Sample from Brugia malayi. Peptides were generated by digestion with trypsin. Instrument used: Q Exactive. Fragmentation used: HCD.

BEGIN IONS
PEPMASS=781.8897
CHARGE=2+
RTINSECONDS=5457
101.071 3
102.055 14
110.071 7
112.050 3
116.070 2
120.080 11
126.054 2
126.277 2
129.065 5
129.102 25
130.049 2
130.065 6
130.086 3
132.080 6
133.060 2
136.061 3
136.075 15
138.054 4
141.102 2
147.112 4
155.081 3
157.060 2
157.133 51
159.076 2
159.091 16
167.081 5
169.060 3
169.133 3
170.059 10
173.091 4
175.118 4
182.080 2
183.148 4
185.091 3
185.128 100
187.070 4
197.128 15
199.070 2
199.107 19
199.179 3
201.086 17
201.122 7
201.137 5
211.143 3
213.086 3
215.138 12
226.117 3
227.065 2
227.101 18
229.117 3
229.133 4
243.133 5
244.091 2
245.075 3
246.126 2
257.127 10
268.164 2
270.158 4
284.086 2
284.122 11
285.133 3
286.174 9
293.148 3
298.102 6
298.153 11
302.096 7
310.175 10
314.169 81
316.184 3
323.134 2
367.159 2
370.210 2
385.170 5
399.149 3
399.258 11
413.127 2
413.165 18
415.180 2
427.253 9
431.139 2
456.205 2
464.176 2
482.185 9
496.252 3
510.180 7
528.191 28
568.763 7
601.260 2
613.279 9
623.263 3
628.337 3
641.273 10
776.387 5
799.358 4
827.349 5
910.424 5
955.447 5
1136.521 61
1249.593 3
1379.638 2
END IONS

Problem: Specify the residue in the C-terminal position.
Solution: Y = tyrosine.

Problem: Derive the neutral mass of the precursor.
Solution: Mass (neutral) 1561.765 Da, computed as (m/z − 1.00728) × 2.

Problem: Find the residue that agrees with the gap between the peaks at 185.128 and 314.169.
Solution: Subtraction gives 129.041, which matches the residue mass of glutamate (E) (129.043).

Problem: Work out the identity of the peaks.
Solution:
182.080 → y1
310.175 → y2
496.252 → y3
910.424 → y7
1136.521 → y9
568.763 → y9^2+
1249.593 → y10
185.128 → b2
314.169 → b3
427.253 → b4
293.148 → y2-NH3
157.133 → a2
286.174 → a3
399.258 → a4
159.076 → internal EG-CO
169.060 → internal EG-H2O
173.091 → internal AE-CO
183.148 → internal IP-CO
187.070 → internal EG
199.107 → internal PE-CO
201.086 → internal AE
201.122 → internal DI-CO
211.143 → internal IP
215.138 → internal EI-CO
227.065 → internal ED-H2O
227.101 → internal PE
229.117 → internal DI
243.133 → internal EI
245.075 → internal ED
284.086 → internal GED-H2O
284.122 → internal PEG
302.096 → internal GED
413.165 → internal PEGE
415.180 → internal GEDI
431.139 → internal EGED
528.191 → internal PEGED
641.273 → internal PEGEDI
102.055 → Imm-E
136.075 → Imm-Y
159.091 → Imm-W

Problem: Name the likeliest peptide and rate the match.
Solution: IAEIPEGEDIWKY (prob. 0.99)

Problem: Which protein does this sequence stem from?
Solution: Bm6424 (Bm6424, A0A0H5SRB8), residues 56 to 68; it is shared, with other genes numbering 1.

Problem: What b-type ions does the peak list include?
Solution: b2, b3 and b4.

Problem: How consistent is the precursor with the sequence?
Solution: The theoretical m/z is 781.8905, which gives an error of -1.0 ppm.

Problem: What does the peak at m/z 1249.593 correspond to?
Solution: m/z 1249.593 is labelled y10, which refers to the last 10 residues (IPEGEDIWKY), charge 1+.